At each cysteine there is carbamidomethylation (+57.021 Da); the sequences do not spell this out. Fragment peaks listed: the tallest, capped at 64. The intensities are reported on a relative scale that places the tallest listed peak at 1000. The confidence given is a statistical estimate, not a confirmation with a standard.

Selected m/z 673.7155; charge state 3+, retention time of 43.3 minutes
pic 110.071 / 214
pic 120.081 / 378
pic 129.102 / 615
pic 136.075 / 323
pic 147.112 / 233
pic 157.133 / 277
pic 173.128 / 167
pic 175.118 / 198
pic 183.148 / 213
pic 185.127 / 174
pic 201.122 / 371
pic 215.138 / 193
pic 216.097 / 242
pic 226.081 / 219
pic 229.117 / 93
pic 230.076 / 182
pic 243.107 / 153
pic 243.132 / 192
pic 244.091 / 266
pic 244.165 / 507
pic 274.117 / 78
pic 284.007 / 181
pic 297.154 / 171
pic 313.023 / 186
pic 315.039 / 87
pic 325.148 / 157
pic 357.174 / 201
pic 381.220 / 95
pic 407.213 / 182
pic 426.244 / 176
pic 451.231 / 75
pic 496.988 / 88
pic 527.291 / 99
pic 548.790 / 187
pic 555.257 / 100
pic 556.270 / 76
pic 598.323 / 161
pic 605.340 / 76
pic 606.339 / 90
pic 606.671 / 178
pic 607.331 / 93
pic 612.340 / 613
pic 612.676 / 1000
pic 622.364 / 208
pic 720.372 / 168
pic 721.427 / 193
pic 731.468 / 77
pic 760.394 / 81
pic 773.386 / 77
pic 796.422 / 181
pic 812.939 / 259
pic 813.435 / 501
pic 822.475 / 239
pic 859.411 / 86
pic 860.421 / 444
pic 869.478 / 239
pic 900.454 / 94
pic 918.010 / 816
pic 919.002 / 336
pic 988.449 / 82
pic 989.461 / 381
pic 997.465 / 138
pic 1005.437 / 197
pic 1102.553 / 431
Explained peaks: {"Imm-H": 110.07, "y(1)-H2O": 129.10, "Imm-Y": 136.08, "y(1)": 147.11, "a(2)": 157.13, "b(2)": 185.13, "y(2)": 244.17, "y(3)": 381.22, "b(8)-NH3 2+": 426.24, "y(5)-NH3": 605.34, "y(16) 3+": 612.34, "y(16) 3+ 13C": 612.68, "y(5)": 622.36, "y(6)": 721.43, "y(14) 2+": 812.94, "y(14) 2+ 13C": 813.44, "y(7)": 822.48, "y(15) 2+": 869.48, "y(16) 2+": 918.01}
Candidates: {"LAPLGRPYESLTVQLHPK": "very strong"}
Modified residues: none
Calculated monoisotopic mass: 2018.1313 Da
Precursor mass error: -3.3 ppm
Matched intensity: 46%
Backbone bonds with an ion: 9 of 17
Residues whose order the peaks leave open: L1-A2, G5-L11, Q14-L15

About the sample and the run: Source species: Homo sapiens. Enzyme: trypsin. For these spectra the fragmentation method was HCD.